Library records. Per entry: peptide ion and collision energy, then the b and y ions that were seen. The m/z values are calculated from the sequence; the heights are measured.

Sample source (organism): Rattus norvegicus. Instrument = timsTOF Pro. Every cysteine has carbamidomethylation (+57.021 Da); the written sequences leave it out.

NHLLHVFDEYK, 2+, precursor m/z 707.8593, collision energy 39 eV
252.109	80	b2
310.176	29	y2
365.193	67	b3
439.219	58	y3
478.277	100	b4
554.246	65	y4
615.336	75	b5
701.314	40	y5
714.405	43	b6
800.383	31	y6
861.473	18	b7
937.441	53	y7
976.500	13	b8
1050.526	34	y8
1105.542	26	b9
1163.609	43	y9
1268.606	18	b10

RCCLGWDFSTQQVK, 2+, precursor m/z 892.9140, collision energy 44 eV
502.298	60	y4
590.254	69	b4
647.275	11	b5
690.378	73	y6
833.355	99	b6
837.446	83	y7
948.381	100	b7
1095.450	61	b8
1182.482	55	b9
1283.530	25	b10
1411.588	14	b11

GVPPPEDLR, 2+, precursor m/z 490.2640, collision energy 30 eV
288.203	76	y2
403.230	64	y3
532.273	100	y4
629.325	39	y5
726.378	20	y6
823.431	56	y7

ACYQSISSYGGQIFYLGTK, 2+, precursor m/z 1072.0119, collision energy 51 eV
305.182	100	y3
395.138	42	b3
523.197	38	b4
581.329	70	y5
610.229	41	b5
723.313	55	b6
728.398	39	y6
810.345	42	b7
841.482	34	y7
1026.562	42	y9
1083.583	74	y10
1117.462	32	b10
1246.647	45	y11
1415.626	40	b13
1420.711	35	y13

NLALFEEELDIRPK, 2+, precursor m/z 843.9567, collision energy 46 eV
228.134	58	b2
244.166	44	y2
299.171	36	b3
400.267	30	y3
412.255	66	b4
513.351	27	y4
559.324	23	b5
628.378	100	y5
688.366	66	b6
741.462	52	y6
870.504	37	y7
999.547	42	y8
1128.589	42	y9
1174.563	38	b10
1275.658	23	y10
1388.742	52	y11
1443.748	17	b12
1459.779	28	y12

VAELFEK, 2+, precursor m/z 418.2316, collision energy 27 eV
300.155	28	b3
423.224	23	y3
536.308	18	y4
560.308	14	b5
665.350	46	y5
736.388	100	y6

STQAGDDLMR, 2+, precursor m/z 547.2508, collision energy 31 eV
306.159	100	y2
419.243	33	y3
534.270	87	y4
649.297	70	y5
706.319	83	y6
777.356	27	y7
905.415	96	y8

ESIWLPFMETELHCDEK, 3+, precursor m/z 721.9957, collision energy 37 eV
276.155	20	y2
330.166	30	b3
516.227	24	y8^2+
516.245	17	b4
551.213	11	y4
629.329	16	b5
646.268	39	y10^2+
688.272	25	y5
719.802	21	y11^2+
768.329	100	y12^2+
801.356	27	y6
824.871	45	y13^2+
917.911	11	y14^2+
930.399	3	y7
1031.446	21	y8
1160.489	12	y9
1291.529	18	y10
1535.651	18	y12